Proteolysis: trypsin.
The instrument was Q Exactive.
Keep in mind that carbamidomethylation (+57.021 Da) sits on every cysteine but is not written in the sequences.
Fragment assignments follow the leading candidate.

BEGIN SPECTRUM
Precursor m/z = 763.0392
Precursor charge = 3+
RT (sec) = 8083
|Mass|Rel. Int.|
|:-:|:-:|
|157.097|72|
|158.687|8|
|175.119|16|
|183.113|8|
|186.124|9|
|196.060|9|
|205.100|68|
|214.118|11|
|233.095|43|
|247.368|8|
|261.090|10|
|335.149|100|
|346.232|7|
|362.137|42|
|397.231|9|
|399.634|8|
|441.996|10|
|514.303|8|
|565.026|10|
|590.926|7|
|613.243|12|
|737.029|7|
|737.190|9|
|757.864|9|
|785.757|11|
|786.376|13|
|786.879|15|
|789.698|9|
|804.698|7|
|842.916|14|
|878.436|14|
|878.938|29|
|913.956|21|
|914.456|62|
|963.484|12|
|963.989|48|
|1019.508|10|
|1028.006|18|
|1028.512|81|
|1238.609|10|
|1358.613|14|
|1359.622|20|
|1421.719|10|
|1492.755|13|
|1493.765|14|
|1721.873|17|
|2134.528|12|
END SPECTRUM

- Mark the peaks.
  175.119: y1 +R
335.149: y2 +C
613.243: y4 +YD
1358.613: y11
757.864: y12++ +R
786.376: y13++ +G
842.916: y14++ +L
878.436: y15++ +A
913.956: y16++ +A
963.484: y17++ +V
1028.006: y18++ +E
233.095: b2 +TM
362.137: b3 +E
205.100: a2
261.090: internal-ME
786.879: y13++ M+1
878.938: y15++ M+1
1359.622: y11 M+1

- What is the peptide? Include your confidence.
  TMEVAALGRPFSLGMLYDCR
Posterior probability: 99%

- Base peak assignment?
  m/z 335.149 is y2: the last 2 residues (CR), charge 1+.

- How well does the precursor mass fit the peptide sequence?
  The theoretical value, m/z 763.0392, yields a relative error of -0.1 ppm.

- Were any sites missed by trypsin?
  None were missed.

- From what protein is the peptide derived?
  Uncharacterized LOC115577936 (LOC115577936, A0A671WE76), residues 8 to 27 (other genes whose proteins hold it: 2).